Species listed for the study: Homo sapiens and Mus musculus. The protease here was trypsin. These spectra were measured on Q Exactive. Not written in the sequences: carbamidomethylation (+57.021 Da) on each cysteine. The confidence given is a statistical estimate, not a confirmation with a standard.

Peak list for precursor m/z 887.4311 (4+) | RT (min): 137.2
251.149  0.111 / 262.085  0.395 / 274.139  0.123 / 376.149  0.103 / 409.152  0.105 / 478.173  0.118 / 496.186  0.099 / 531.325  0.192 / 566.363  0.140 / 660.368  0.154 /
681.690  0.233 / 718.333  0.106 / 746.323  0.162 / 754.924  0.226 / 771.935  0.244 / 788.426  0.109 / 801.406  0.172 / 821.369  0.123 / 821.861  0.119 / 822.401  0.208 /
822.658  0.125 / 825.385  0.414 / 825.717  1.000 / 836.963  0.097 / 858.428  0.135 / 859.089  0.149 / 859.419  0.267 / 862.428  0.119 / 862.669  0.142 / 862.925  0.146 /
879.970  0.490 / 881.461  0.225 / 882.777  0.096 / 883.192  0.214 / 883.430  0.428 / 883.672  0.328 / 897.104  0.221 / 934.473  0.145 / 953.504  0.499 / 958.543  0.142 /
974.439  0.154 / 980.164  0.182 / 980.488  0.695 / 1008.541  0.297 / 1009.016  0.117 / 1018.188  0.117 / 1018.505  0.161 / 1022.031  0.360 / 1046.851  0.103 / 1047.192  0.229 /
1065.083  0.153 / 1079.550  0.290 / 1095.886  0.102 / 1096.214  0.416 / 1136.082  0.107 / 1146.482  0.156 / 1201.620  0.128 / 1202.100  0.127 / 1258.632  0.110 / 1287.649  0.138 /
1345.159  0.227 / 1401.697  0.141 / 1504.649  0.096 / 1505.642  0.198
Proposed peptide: TCFSLHLDGNMLDHFSELRSVEGLQEGSVLR (confidence 0.99)
Mods: only the fixed ones
Elemental formula: C152H240N44O50S2
Monoisotopic mass: 3545.7031 Da
Error: -2.2 ppm
Share of listed intensity explained: 45%
Bond coverage: 19 of 30
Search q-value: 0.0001
Protein match: Clustered mitochondria protein homolog (Cluh, Q5SW19)
Protein positions: 87-117
Peak identities:
| m/z | ion |
|---|---|
| 953.504 | y17++ |
| 879.970 | y16++ |
| 262.085 | b2+ |
| 1022.031 | y18++ |
| 1079.550 | y19++ |
| 859.419 | b7+ |
| 771.935 | y14++ |
| 681.690 | y18+++ |
| 1047.192 | y28+++ iso1 |
| 883.192 | prec-NH3++++ |
| 531.325 | y5+ |
| 980.164 | y26+++ |
| 801.406 | y21+++ |
| 746.323 | b6+ |
| 660.368 | y6+ |
| 974.439 | b8+ |
| 934.473 | y25+++ |
| 958.543 | y9+ |
| 858.428 | y23+++ |
| 1201.620 | y21++ |
| 821.369 | b14++ |
| 478.173 | b4-H2O+ |
| 251.149 | int(LH) |
| 1258.632 | y22++ |
| 788.426 | y7+ |
| 1136.082 | y20++ |
| 718.333 | a6+ |
| 409.152 | b3+ |
| 1046.851 | y28+++ |
| 1095.886 | y29+++ |
| 496.186 | b4+ |
| 1504.649 | b13+ |